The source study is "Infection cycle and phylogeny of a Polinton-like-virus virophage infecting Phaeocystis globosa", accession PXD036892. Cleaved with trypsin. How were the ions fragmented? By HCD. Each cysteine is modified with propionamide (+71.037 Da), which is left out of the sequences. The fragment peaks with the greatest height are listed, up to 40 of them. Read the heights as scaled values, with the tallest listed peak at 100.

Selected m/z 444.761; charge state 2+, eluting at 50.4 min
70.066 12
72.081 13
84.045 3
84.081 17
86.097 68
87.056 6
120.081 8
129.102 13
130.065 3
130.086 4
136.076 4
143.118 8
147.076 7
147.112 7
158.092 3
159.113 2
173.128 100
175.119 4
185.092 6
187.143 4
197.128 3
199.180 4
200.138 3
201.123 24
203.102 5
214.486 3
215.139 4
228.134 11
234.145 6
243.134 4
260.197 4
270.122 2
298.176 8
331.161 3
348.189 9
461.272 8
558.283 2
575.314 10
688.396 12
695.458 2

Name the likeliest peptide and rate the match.
SLLNLNSK (confident, 99%)

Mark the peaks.
173.128 is a2, 86.097 is immonium L/I, 201.123 is b2, 84.081 is immonium K-17, 129.102 is y1-18, 688.396 is y6, 228.134 is int. LN, 575.314 is y5, 348.189 is y3, 461.272 is y4, 147.112 is y1, 234.145 is y2, 87.056 is immonium N, 130.086 is y1-17, 331.161 is y3-17, 200.138 is int. LN-28, 558.283 is y5-17

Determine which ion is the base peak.
Ion: a2. m/z: 173.128. Corresponds to the first 2 residues (SL), charge 1+, minus CO.

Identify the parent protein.
Ribosomal protein S10 (rps10, G9FI87, Phaeocystis antarctica), residues 2 to 9; it is shared, with other genes numbering 1.

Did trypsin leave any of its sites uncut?
None present.

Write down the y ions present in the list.
y1, y2, y3, y4, y5 and y6.